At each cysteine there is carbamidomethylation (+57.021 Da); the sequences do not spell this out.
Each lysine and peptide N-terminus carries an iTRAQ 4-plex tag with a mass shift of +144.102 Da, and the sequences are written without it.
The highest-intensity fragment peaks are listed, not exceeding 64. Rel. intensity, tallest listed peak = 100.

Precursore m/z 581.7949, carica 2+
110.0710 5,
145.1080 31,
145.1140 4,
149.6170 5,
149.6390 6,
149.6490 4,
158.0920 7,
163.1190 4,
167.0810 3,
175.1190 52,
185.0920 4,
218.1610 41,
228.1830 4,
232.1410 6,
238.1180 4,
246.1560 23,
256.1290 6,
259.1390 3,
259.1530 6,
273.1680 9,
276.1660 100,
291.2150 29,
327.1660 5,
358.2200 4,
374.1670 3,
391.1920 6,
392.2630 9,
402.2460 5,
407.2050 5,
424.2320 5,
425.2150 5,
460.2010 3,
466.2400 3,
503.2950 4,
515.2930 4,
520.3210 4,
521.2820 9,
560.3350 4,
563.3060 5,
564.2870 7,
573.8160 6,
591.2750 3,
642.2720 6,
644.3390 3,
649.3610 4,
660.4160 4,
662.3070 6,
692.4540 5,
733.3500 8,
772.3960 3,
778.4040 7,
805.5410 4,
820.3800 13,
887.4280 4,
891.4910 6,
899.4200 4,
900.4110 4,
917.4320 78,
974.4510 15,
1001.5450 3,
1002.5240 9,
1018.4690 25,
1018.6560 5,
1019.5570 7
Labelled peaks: {"175.1190": "y1 +R", "276.1660": "y2 +T", "391.1920": "y3 +D", "591.2750": "y5 +AE", "662.3070": "y6 +A", "733.3500": "y7 +A", "820.3800": "y8 +S", "917.4320": "y9 +P", "246.1560": "b1 +T", "772.3960": "b7", "887.4280": "b8 +D", "158.0920": "y1-NH3", "259.1390": "y2-NH3", "374.1670": "y3-NH3", "899.4200": "y9-H2O", "900.4110": "y9-NH3", "218.1610": "a1", "402.2460": "a3", "167.0810": "internal PS-H2O", "185.0920": "internal PS", "238.1180": "internal PSA-H2O", "256.1290": "internal PSA", "327.1660": "internal PSAA", "145.1080": "cleaved tag"}
Call: TPSAAAEDTR
Confidence: 99%
Modified residues: only the fixed ones | Molecular formula: C44[13C]3H79N14[15N]O19 | Monoisotopic mass: 1161.5748 Da | Explained intensity: 61% | Cleavages seen: 8 of 9 | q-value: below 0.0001 | Protein match: Voltage-gated purine nucleotide uniporter SLC17A9 (Slc17a9, Q8VCL5) | Observed mass: 1161.575 Da

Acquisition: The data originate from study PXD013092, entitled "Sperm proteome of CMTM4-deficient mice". The biological material was derived from Mus musculus. Pooled sperm proteins reduced with DTT, alkylated with iodoacetamide, trypsin digested overnight, iTRAQ labelled; analysed on a Q Exactive. Sample details: material: sperm; itraq mix: Cmtm4 knockout and wild type. Protein cleavage by trypsin. Measurements were performed with Q Exactive as the instrument.